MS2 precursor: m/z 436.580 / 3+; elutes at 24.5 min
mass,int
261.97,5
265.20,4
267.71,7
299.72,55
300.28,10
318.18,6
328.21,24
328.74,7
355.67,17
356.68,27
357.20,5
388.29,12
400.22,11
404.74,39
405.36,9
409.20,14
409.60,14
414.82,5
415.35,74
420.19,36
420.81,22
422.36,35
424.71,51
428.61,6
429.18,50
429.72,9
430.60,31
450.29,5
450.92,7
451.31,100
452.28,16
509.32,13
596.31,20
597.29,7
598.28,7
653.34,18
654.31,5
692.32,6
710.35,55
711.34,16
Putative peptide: (+304.21)-GFSGGM(+15.99)K(+304.21)
Conf.: 0.99
Not ruled out: nothing close
Monoisotopic mass: 1306.7201 Da | Matched intensity: 60% | Bond coverage: 5 of 6 | Neutral mass: 1306.718 Da | Order not fixed by the main ion series: G1-F2
Assignments: {"451.31": "y1", "598.28": "y2", "299.72": "y2^2", "328.21": "y3^2", "356.68": "y4^2", "400.22": "y5^2", "509.32": "b2", "596.31": "b3", "653.34": "b4", "710.35": "b5", "355.67": "b5^2", "429.18": "b6^2", "318.18": "b4-H2O^2", "692.32": "b5-H2O", "420.19": "b6-H2O^2", "430.60": "p-H2O^3", "452.28": "y1+i", "597.29": "b3+i", "654.31": "b4+i", "711.34": "b5+i"}

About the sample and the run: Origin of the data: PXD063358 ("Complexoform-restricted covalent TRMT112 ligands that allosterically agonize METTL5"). Species sampled: Homo sapiens. Recorded for this sample: strain: Ramos; material: cells; extract: streptavidin enrichment of probe-labelled proteins (protein-directed ABPP); method: TMT multiplex, MS3, Orbitrap; multiplexed conditions: DMSO or competitors FWG-1A, FWG-1B, FWG-2A, FWG-2B (50 µM, 3 h) followed by alkyne probes FWG-3A, FWG-3B, FWG-4A, FWG-4B (10 µM, 1 h); fraction: 09. Cleavage enzyme: trypsin. Fragmentation used: CID. Fragment tolerance: 0.5 m/z.